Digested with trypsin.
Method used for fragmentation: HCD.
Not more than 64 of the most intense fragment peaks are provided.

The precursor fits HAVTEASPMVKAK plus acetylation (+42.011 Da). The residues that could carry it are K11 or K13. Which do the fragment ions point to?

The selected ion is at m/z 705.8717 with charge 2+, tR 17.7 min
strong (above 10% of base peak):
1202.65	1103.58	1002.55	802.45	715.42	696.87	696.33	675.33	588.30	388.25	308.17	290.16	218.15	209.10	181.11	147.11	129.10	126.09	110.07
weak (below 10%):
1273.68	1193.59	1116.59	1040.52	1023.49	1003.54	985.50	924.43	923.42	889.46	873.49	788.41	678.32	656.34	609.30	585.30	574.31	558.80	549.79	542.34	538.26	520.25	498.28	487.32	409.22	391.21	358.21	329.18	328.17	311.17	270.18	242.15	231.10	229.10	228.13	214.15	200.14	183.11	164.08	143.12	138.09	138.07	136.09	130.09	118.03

HAVTEASPMVK[+42.0106]AK, modified at K11. Agreement with y(1) at 147.11, y(2) at 218.15 and b(11) at 1193.59 is found for K11 but not for K13.

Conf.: 90%
Identified fragments:
110.07 → immonium H
126.09 → immonium K(ac)-NH3
129.10 → y(1)-H2O
130.09 → y(1)-NH3
143.12 → immonium K(ac)
147.11 → y(1)
181.11 → a(2)
200.14 → y(2)-H2O
209.10 → b(2)
214.15 → internal K[+42.0106]A-CO
218.15 → y(2)
229.10 → internal PM
231.10 → internal TE
242.15 → internal K[+42.0106]A
270.18 → internal VK[+42.0106]
290.16 → b(3)-H2O
308.17 → b(3)
328.17 → internal PMV
358.21 → y(6)++
388.25 → y(3)
391.21 → b(4)-H2O
409.22 → b(4)
487.32 → y(4)
498.28 → internal PMVK[+42.0106]
520.25 → b(5)-H2O
538.26 → b(5)
588.30 → b(11)-H2O++
609.30 → b(6)
678.32 → b(7)-H2O
696.33 → b(7)
696.87 → precursor-H2O++
715.42 → y(6)
802.45 → y(7)
873.49 → y(8)
924.43 → b(9)
985.50 → y(9)-NH3
1023.49 → b(10)
1103.58 → y(10)
1193.59 → b(11)
1202.65 → y(11)
1273.68 → y(12)